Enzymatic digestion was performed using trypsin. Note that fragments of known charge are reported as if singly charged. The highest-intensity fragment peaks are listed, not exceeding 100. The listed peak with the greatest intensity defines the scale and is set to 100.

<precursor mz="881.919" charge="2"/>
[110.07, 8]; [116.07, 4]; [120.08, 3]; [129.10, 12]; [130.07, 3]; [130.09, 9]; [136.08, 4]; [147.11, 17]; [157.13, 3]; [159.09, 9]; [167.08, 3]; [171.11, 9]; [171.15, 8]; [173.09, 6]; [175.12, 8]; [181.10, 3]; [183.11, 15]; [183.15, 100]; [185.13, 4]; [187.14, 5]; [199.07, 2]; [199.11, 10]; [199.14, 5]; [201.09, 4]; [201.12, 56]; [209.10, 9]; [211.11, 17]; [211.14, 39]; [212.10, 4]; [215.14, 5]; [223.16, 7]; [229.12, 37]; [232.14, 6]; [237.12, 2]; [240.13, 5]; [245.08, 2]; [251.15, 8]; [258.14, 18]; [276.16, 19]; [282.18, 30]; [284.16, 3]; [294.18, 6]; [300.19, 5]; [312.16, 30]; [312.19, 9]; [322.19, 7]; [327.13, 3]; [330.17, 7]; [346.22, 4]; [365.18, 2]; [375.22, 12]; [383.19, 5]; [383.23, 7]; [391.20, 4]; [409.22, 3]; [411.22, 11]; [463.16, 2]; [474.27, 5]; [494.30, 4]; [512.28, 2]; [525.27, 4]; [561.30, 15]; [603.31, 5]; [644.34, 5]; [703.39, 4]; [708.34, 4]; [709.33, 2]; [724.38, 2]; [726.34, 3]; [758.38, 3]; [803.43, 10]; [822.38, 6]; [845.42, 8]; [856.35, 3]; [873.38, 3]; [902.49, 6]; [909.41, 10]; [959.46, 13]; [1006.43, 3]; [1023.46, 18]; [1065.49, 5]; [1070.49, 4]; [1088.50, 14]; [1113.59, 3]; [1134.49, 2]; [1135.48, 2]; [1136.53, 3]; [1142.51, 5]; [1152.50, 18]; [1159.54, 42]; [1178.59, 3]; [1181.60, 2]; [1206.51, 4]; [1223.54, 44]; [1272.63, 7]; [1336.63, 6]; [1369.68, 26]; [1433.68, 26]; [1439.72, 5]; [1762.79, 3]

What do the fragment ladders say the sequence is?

The precursor ion at m/z 881.919 carries charge 2+, so its neutral mass is 1761.823 Da.

The y series is read from the C-terminus and starts from water plus a proton (19.018):
y1 147.11: +128.09 = K
y2 276.16: +129.05 = E
y3 375.22: +99.06 = V
y4 561.30: +186.08 = W
y5 708.34: +147.04 = M(+15.99)
y6 822.38: +114.04 = N
y7 909.41: +87.03 = S
y8 1023.46: +114.05 = N
y9 1152.50: +129.04 = E
y10 1223.54: +71.04 = A
y11 1336.63: +113.09 = L/I
y12 1433.68: +97.05 = P
MH+ minus the last y ion: 329.15 = residues not identified by this step

Reading from the N-terminal end, the b series starts at a proton (1.007):
b2 229.12: +228.11 = a gap (could be D + L/I, or E + V, or M + P, in either order)
b3 330.17: +101.05 = T

What the steps support is {228.11}TPLAENSNM[+15.9949]WVEK; they leave the rest open. Any L could be I.

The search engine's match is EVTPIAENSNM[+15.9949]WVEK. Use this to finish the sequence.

- EV: calculated 228.111, observed 228.11
Whole peptide: calculated 1761.824 Da, measured 1761.823.

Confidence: 0.99
Identified fragments: 129.10: y(1)-H2O+; 130.09: y(1)-NH3+; 147.11: y(1)+; 159.09: imm W; 201.12: a(2)+; 211.11: b(2)-H2O+; 229.12: b(2)+; 258.14: y(2)-H2O+; 276.16: y(2)+; 282.18: int. PIA; 294.18: int. TPI-H2O; 312.16: b(3)-H2O+; 312.19: int. TPI; 330.17: b(3)+; 375.22: y(3)+; 383.23: int. TPIA; 411.22: int. PIAE; 463.16: int. NSNM[+15.9949]; 525.27: int. PIAEN; 561.30: y(4)+; 644.34: y(5)-CH4SO+; 708.34: y(5)+; 758.38: y(6)-CH4SO+; 822.38: y(6)+; 845.42: y(7)-CH4SO+; 909.41: y(7)+; 959.46: y(8)-CH4SO+; 1006.43: y(8)-NH3+; 1023.46: y(8)+; 1088.50: y(9)-CH4SO+; 1134.49: y(9)-H2O+; 1135.48: y(9)-NH3+; 1152.50: y(9)+; 1159.54: y(10)-CH4SO+; 1206.51: y(10)-NH3+; 1223.54: y(10)+; 1272.63: y(11)-CH4SO+; 1336.63: y(11)+; 1369.68: y(12)-CH4SO+; 1433.68: y(12)+